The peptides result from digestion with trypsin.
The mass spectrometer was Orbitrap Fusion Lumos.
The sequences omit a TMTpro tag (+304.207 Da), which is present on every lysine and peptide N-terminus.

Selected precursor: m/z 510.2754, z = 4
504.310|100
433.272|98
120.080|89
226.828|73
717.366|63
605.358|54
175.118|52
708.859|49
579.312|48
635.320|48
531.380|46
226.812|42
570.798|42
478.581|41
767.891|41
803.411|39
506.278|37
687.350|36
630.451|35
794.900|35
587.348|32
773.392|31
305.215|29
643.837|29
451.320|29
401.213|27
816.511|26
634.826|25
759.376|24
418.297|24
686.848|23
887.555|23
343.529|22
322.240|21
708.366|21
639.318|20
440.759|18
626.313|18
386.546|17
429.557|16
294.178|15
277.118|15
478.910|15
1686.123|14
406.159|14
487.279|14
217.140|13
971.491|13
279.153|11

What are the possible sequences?
QATFEEMIARRPER 99%

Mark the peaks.
120.080 [Imm-F], 175.118 [y1], 277.118 [internal FE], 305.215 [cleaved tag], 343.529 [y8+++], 386.546 [y9+++], 401.213 [y3], 406.159 [internal FEE], 429.557 [y10+++], 433.272 [b1], 440.759 [y7-NH3++], 478.581 [y11+++], 487.279 [b2-NH3], 504.310 [b2], 506.278 [y8-NH3++], 570.798 [y9-NH3++], 579.312 [y9++], 587.348 [b3-H2O], 605.358 [b3], 634.826 [y10-H2O++], 635.320 [y10-NH3++], 643.837 [y10++], 708.366 [y11-H2O++], 708.859 [y11-NH3++], 717.366 [y11++], 759.376 [y12-NH3++], 767.891 [y12++], 794.900 [y13-NH3++], 803.411 [y13++]